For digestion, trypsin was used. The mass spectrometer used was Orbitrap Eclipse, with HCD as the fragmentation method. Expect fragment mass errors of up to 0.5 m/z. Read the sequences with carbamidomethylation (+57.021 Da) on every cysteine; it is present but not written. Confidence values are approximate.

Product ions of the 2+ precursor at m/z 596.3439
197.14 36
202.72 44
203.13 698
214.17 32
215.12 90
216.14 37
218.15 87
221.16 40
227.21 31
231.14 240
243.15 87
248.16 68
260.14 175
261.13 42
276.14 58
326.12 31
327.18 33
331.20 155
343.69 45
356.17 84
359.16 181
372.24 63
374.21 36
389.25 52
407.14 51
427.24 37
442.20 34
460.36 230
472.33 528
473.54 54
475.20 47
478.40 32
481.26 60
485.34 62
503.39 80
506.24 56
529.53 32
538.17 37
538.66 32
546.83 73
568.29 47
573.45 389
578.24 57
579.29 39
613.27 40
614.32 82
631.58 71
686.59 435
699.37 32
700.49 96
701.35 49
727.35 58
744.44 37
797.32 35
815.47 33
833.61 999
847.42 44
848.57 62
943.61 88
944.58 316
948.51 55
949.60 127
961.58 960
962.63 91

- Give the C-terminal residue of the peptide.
  K (lysine).

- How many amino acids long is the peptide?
  10 residues.

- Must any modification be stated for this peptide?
  No.

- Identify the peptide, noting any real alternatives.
  VMQFILELAK, confident

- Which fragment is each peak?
  203.13 a2, 218.15 y2, 231.14 b2, 331.20 y3 or a3, 359.16 b3, 442.20 y4-H2O, 460.36 y4, 472.33 y8-H2O++, 478.40 a4, 506.24 b4, 573.45 y5, 686.59 y6, 815.47 y7-H2O, 833.61 y7, 943.61 y8-H2O, 944.58 y8-NH3, 961.58 y8, 962.63 y8 M+1

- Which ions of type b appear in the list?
  b2, b3 and b4.

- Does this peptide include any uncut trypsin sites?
  No missed sites.